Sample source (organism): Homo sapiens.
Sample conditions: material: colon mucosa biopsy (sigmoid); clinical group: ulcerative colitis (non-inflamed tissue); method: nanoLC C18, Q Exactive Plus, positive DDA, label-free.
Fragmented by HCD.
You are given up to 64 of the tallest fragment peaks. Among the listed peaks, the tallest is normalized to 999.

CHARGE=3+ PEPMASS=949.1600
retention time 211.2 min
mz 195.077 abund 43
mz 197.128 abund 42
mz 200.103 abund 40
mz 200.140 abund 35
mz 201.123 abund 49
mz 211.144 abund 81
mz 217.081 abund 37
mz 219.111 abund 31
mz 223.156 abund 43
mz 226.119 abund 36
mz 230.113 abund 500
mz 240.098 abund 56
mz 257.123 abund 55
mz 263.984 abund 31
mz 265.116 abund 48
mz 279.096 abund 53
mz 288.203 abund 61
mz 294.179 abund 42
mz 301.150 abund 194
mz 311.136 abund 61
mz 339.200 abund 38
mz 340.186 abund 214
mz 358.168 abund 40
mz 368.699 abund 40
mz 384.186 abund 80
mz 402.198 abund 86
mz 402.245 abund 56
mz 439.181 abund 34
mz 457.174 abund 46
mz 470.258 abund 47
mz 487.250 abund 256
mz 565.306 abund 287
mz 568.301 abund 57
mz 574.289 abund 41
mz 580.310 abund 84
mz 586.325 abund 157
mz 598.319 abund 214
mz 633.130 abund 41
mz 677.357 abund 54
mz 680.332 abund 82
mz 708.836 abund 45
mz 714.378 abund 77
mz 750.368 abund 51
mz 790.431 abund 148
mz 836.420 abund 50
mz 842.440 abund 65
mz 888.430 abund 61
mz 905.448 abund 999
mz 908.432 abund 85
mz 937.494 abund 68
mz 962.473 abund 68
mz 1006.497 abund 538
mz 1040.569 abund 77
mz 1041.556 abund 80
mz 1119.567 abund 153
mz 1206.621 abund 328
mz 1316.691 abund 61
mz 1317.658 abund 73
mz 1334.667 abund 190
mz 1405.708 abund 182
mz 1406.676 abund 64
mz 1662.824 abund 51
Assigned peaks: y2 288.203 | y3 402.245 | y4 565.306 | y5 680.332 | y7 905.448 | y8 1006.497 | y9 1119.567 | y10 1206.621 | y11 1334.667 | y12 1405.708 | b2 230.113 | b3 301.150 | b4 402.198 | b6 598.319 | b9 937.494 | y7-NH3 888.430 | y11-NH3 1317.658 | b4-H2O 384.186 | b6-H2O 580.310 | b7-H2O 677.357 | b8-H2O 790.431 | internal PV 197.128 | internal QA 200.103 | internal SL 201.123 | internal PL 211.144 | internal PQ 226.119 | internal QQ 257.123 | internal DY 279.096 | internal PVP 294.179 | internal PLE 340.186 | internal PLEF 487.250 | internal PLEFV 586.325 | internal PLEFVQ 714.378
Putative peptide: TQATPVPLEFVQQAQSLTPQDYNLR picked at isotope +1 - 0.85; else none of these - 0.15
Modifications: none; Formula: C126H198N34O41; Theoretical neutral mass: 2843.4454 Da; Cleavages seen: 15 of 24; From protein: Protein PRRC1 (PRRC1, Q96M27); Taxon: Homo sapiens; Measured neutral mass: 2844.458 Da (M+1 peak); Residues the ladder does not order: T1-Q2, P5-V6, P7-E9, F10-Q13, P19-Q20, L24-R25